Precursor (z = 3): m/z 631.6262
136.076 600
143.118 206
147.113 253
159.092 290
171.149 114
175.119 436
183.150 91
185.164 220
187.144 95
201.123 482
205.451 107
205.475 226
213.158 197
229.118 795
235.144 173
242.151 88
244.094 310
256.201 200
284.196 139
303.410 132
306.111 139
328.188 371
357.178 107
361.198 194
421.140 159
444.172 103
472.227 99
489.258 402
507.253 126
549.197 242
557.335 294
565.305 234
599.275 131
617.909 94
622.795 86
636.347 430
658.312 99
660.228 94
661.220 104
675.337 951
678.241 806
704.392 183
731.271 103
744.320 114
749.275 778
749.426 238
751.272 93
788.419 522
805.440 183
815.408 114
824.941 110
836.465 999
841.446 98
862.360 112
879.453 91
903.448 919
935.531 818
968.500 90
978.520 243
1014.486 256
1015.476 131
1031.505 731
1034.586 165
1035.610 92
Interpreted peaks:
Imm-W	159.092
y1	175.119
internal DL-CO	201.123
internal DL	229.118
internal IQ	242.151
internal DQ	244.094
b2	306.111
internal IQD	357.178
y2	361.198
b3	421.140
internal DQEA	444.172
y3-NH3	472.227
y3	489.258
y7-H2O++	507.253
b4	549.197
y4-NH3	658.312
b5-H2O	660.228
b5-NH3	661.220
y4	675.337
b5	678.241
b6-H2O	731.271
b6	749.275
y5	788.419
b7	862.360
y6	903.448
y7-NH3	1014.486
y7	1031.505
Proposed peptide: [Carbamidomethyl]-M[Oxidation]TDQEAIQDLWQWR
Estimated probability: 65%
Other candidates: other 35%

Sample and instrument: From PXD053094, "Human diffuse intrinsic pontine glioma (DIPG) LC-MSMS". Origin (species): Homo sapiens. The sample: material: anti-Flag immunoprecipitate from whole-cell lysate; extract: Flag affinity pull-down, SDS-PAGE gel bands. Digestion protease: trypsin. Spectra from Q Exactive HF, fragmentation method HCD.